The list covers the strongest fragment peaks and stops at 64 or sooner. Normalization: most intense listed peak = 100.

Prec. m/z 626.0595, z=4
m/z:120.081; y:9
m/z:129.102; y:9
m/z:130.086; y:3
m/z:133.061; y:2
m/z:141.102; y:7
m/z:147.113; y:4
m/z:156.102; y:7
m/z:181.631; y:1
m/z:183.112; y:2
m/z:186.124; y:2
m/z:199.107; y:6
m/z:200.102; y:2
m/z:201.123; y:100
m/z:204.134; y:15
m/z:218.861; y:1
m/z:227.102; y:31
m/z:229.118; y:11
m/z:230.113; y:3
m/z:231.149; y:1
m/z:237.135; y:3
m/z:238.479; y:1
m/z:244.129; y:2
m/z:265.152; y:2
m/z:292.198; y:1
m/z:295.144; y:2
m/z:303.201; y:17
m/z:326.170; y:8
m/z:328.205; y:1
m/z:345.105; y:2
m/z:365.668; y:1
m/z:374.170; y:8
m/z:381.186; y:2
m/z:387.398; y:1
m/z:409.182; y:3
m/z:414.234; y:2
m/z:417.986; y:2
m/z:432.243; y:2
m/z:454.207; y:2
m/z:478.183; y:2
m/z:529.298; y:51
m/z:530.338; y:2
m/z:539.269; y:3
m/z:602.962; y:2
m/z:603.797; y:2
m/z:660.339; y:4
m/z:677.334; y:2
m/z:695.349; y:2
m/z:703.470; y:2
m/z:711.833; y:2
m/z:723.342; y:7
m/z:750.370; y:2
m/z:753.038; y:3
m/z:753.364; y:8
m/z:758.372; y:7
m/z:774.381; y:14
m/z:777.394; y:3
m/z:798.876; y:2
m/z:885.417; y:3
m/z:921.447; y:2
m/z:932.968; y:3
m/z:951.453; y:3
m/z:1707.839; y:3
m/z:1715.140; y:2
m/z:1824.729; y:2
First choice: DIGDVHTNVKPEFFQNMPEVGK
Estimated confidence: confident
Mods: none | Precursor mass error: +1.3 ppm | Bond coverage: 11 of 21 | From protein: Cytochrome C (THSYN_19160, A0A2K8UB89) | Position in protein: 88-109 | Neutral mass: 2500.209 Da
Ion assignments:
m/z 120.08: F immonium
m/z 129.10: y1-H2O
m/z 130.09: y1-NH3
m/z 147.11: y1
m/z 186.12: y2-H2O
m/z 199.11: int(PE-CO)
m/z 201.12: a2
m/z 204.13: y2
m/z 227.10: int(PE)
m/z 229.12: b2
m/z 237.14: int(VH)
m/z 265.15: y5++
m/z 295.14: int(FF)
m/z 303.20: y3
m/z 326.17: int(PEV)
m/z 374.17: int(PEF)
m/z 409.18: int(GDVH)
m/z 414.23: y4-H2O
m/z 432.24: y4
m/z 529.30: y5
m/z 660.34: y6
m/z 711.83: y12++
m/z 758.37: y20+++
m/z 774.38: y7
m/z 885.42: y8-NH3
m/z 921.45: b16++
m/z 932.97: y16++
m/z 951.45: b9

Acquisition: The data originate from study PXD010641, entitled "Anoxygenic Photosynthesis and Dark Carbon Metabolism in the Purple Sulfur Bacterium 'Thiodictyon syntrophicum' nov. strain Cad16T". The sample derives from Candidatus Thiodictyon syntrophicum str. Cad16. The peptides come from proteins digested with trypsin. How were the spectra acquired? On Q Exactive, using HCD.